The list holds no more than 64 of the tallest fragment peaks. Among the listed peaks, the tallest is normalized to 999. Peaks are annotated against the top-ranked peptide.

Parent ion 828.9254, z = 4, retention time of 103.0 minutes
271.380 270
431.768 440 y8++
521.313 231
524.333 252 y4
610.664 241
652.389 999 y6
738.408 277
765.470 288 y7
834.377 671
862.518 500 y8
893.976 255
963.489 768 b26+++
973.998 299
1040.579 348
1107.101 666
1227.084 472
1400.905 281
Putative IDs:
1) KFILREDPAYLHYYDPAGGEDPLGAVHLR (prob. 60%)

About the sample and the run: Species: Mus musculus. Digest: trypsin. The measurements used Orbitrap Exploris 480 as the mass spectrometer and HCD for fragmentation.